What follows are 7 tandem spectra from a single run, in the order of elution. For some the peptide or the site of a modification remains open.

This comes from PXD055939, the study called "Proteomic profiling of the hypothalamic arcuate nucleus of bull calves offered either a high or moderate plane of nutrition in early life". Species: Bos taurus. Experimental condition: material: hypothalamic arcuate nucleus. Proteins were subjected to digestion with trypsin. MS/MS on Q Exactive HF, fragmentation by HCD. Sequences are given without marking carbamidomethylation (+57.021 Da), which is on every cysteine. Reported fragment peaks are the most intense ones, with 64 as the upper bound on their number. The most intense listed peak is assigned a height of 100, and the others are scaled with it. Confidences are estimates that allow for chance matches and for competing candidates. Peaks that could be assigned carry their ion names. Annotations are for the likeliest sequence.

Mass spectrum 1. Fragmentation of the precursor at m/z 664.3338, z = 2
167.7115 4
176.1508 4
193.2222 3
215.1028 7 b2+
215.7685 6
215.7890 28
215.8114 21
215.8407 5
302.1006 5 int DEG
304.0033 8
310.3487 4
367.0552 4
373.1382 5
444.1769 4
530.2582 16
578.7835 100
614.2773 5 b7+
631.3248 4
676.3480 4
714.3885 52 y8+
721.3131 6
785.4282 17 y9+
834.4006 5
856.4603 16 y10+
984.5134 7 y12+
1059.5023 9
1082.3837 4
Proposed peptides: {"VDEGAAAPVSGGAAR": "fairly high"}
Intensity explained: 31%
Backbone bonds with an ion: 5 of 14
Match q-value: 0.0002
Observed mass: 1326.653 Da
Order taken from the database: V1-D2, G4-A5, P8-R15

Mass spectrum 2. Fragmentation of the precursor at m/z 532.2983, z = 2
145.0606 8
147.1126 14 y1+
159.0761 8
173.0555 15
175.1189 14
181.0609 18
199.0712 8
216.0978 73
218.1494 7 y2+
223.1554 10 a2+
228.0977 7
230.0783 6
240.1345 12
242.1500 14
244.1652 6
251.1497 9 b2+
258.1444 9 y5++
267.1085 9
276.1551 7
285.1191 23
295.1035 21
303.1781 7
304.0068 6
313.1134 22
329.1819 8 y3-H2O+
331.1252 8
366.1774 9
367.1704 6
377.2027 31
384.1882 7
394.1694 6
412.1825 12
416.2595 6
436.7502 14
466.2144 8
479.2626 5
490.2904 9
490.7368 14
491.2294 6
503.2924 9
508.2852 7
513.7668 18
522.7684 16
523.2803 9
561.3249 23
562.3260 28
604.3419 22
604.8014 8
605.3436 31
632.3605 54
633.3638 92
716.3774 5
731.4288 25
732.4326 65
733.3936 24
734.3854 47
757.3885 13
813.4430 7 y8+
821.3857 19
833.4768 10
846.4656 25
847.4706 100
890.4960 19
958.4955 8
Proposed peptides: {"HIQLGPAEAK": "fairly high"}
Intensity explained: 6%
Backbone bonds with an ion: 4 of 9
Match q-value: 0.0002
Observed mass: 1062.582 Da
Order taken from the database: H1-I2, Q3-G5, P6-E8
Probably co-isolated: GDGTVAAITEK, 2+, precursor 531.28. Ions: 173.0555 -> b2+, 230.0783 -> b3+, 276.1551 -> y2+, 331.1252 -> b4+, 377.2027 -> y3+, 561.3249 -> y5+, 632.3605 -> y6+, 731.4288 -> y7+

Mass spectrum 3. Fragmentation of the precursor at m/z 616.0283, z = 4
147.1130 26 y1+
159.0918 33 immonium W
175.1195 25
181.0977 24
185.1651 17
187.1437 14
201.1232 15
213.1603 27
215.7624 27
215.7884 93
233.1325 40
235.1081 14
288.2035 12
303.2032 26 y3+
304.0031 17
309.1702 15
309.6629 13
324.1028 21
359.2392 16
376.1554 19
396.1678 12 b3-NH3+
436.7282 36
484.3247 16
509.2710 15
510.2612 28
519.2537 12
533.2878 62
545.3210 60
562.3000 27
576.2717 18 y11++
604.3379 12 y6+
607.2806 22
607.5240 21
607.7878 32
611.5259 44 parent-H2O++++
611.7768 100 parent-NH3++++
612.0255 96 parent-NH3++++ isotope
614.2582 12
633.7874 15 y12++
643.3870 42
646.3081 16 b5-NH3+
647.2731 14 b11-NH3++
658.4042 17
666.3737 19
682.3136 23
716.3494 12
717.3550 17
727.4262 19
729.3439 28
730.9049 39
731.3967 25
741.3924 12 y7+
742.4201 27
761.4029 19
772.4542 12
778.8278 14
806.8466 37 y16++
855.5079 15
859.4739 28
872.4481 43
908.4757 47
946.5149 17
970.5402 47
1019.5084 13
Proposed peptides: {"QFHLHWGSSDDHGSEHSVDGVK": "fairly high"}
Intensity explained: 27%
Backbone bonds with an ion: 7 of 21
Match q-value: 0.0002
Observed mass: 2460.084 Da
Order taken from the database: Q1-W6, G7-D10, H12-E15, S17-D19, G20-V21
Probably co-isolated: M(ox)IDLSGNPVLR, 2+, precursor 615.83. Ions: 175.1195 -> y1+, 288.2035 -> y2+, 376.1554 -> b3+, 484.3247 -> y4+, 742.4201 -> y7+, 855.5079 -> y8+

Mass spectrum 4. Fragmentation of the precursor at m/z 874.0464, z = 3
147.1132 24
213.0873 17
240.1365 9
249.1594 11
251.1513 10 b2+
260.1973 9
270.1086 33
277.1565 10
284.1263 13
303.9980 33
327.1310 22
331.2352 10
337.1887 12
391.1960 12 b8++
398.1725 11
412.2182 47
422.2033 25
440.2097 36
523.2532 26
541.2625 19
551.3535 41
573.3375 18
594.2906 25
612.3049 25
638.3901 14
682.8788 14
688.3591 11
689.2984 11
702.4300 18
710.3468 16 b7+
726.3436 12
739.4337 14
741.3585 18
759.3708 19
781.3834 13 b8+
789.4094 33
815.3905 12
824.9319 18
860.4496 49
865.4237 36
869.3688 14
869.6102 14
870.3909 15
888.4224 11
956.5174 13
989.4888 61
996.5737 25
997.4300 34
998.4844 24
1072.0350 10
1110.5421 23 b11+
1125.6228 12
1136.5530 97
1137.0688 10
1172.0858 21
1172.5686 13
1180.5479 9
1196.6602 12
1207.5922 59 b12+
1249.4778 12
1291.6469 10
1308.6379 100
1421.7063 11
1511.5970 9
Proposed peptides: {"HLGDSSLATDLPSAKDDFEEDDNE": "low"}
Observed mass: 2619.117 Da
Probably co-isolated: GPDGLTAFEATDNQAIK, 2+, precursor 874.43. Ions: 147.1132 -> y1+, 260.1973 -> y2+, 270.1086 -> b3+, 327.1310 -> b4+, 331.2352 -> y3+, 541.2625 -> b6+, 573.3375 -> y5+, 688.3591 -> y6+, 759.3708 -> b8+, 789.4094 -> y7+, 860.4496 -> y8+, 989.4888 -> y9+, 1136.5530 -> y10+, 1308.6379 -> y12+

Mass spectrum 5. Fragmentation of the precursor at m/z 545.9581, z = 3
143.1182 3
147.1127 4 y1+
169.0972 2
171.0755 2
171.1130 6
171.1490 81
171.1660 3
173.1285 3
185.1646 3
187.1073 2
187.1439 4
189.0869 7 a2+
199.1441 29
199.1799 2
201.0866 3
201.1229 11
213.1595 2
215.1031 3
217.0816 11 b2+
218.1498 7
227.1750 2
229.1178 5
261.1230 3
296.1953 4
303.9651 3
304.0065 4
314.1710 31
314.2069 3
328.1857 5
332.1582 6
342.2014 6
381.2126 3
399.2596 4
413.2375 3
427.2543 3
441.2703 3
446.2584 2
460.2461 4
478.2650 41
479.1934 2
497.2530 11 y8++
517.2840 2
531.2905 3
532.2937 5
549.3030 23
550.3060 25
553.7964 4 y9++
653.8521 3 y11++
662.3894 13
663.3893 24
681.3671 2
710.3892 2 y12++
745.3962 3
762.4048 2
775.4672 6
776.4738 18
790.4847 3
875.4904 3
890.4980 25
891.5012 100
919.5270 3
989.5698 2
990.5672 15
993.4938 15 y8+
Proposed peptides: {"SEISLLPSDIDRYK": "fairly high"}
Intensity explained: 9%
Backbone bonds with an ion: 5 of 13
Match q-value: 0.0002
Observed mass: 1634.852 Da
Order taken from the database: S1-E2, S4-L5, P7-Y13
Probably co-isolated: VVDLLAPYAK, 2+, precursor 544.82. Ions: 199.1441 -> b2+, 218.1498 -> y2+, 314.1710 -> b3+, 381.2126 -> y3+, 427.2543 -> b4+, 478.2650 -> y4+, 549.3030 -> y5+, 662.3894 -> y6+, 775.4672 -> y7+, 890.4980 -> y8+, 989.5698 -> y9+

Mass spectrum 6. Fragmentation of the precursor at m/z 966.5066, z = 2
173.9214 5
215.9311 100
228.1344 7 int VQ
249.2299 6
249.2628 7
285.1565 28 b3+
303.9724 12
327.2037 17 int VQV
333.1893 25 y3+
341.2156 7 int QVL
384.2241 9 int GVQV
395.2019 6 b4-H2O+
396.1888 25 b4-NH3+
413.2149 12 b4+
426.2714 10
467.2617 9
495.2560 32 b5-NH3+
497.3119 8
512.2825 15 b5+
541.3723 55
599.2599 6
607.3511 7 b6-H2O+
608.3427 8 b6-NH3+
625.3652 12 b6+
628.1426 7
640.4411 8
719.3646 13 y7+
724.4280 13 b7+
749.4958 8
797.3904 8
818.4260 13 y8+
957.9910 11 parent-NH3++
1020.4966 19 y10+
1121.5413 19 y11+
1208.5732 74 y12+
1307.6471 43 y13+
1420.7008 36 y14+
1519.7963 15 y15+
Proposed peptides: {"QGVQVLVSTSDVSALDGTR": "high"}
Intensity explained: 65%
Backbone bonds with an ion: 10 of 18
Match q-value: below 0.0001
Observed mass: 1930.999 Da
Order taken from the database: Q1-V3, S10-D11, S13-D16, G17-R19

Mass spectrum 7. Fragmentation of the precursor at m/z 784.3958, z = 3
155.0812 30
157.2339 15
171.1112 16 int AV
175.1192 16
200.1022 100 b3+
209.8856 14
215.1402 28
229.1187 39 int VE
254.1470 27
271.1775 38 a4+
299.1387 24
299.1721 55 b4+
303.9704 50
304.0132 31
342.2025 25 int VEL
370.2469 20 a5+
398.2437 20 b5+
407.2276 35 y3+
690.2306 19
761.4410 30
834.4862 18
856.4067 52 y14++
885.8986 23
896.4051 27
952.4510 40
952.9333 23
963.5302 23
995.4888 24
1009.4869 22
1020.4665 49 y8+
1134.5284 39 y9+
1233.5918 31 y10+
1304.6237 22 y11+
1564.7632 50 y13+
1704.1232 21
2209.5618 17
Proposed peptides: {"GAAVVELFPYAVNPDHYTPYK": "high"}
Intensity explained: 53%
Backbone bonds with an ion: 10 of 20
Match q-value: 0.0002
Observed mass: 2350.166 Da
Order taken from the database: G1-A3, E6-L7, P9-Y10, P14-T18, P19-K21